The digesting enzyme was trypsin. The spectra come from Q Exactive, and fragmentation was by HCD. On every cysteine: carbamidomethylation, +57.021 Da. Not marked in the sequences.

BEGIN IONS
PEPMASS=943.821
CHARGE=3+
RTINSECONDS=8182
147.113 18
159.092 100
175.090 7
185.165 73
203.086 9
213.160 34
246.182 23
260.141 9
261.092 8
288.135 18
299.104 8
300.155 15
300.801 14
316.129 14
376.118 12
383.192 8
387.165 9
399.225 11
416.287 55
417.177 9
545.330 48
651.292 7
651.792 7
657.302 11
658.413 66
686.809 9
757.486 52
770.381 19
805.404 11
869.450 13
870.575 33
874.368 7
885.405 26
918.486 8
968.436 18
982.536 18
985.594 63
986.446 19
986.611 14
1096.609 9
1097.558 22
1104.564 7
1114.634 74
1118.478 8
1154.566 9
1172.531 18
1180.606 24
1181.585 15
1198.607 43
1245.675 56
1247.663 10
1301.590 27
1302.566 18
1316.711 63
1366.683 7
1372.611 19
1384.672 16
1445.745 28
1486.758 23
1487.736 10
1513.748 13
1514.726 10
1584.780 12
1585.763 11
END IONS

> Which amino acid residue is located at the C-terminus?
K = lysine.

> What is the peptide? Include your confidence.
VIPSHTSFLDTWEAMEDLVIEGLVK 0.99

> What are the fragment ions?
y1 at 147.11, Imm-W at 159.09, AM-CO internal at 175.09, a2 at 185.17, AM internal at 203.09, b2 at 213.16, y2 at 246.18, TW-CO internal at 260.14, ME internal at 261.09, TW internal at 288.14, IEG internal at 300.16, WE internal at 316.13, MED internal at 376.12, WEA internal at 387.17, VIEG internal at 399.23, y4 at 416.29, TWE internal at 417.18, y5 at 545.33, PSHTSF internal at 657.30, y6 at 658.41, y7 at 757.49, b8 at 869.45, y8 at 870.58, b9 at 982.54, y9 at 985.59, b10 at 1097.56, y10 at 1114.63, b11-H2O at 1180.61, b11 at 1198.61, y11 at 1245.68, y12 at 1316.71, b12-H2O at 1366.68, y13 at 1445.75, b14 at 1584.78

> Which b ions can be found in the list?
b2, b8, b9, b10, b11 and b14.

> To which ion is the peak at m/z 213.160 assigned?
Peak at m/z 213.160, assigned b2: the first 2 residues (VI), charge 1+.

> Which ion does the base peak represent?
Ion Imm-W is the peak at m/z 159.092: the immonium ion of tryptophan.